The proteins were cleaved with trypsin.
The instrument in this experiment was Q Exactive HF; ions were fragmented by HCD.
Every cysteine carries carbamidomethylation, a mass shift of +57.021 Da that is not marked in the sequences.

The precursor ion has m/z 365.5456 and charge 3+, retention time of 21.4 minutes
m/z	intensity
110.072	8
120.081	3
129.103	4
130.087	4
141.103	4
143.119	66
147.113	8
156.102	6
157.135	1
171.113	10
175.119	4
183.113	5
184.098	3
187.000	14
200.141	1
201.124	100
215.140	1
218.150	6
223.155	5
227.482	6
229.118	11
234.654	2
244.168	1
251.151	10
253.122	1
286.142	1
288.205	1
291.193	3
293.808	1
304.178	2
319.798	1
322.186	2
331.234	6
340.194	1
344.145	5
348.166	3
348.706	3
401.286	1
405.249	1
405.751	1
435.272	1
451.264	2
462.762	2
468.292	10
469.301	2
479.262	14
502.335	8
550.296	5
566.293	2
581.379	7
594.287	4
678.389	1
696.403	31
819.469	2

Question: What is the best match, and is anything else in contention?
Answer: GLDIDLHIAK (confidence 99%)

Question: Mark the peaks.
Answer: imm H 110.072, y1-H2O 129.103, y1-NH3 130.087, a2 143.119, y1 147.113, b2 171.113, y2-H2O 200.141, y2-NH3 201.124, y2 218.150, int(LH-CO) 223.155, int(LD) 229.118, int(LH) 251.151, b3 286.142, y5++ 291.193, int(HIA) 322.186, y3 331.234, y6-NH3++ 340.194, int(DID) 344.145, y6++ 348.706, y7++ 405.249, int(LHIA) 435.272, y4-NH3 451.264, y8++ 462.762, y4 468.292, int(IDLH) 479.262, y5 581.379, y6-H2O 678.389, y6 696.403

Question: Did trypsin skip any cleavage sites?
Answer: No missed sites.

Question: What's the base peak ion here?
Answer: m/z 201.124, ion y2-NH3, the last 2 residues (AK), charge 1+ after loss of ammonia.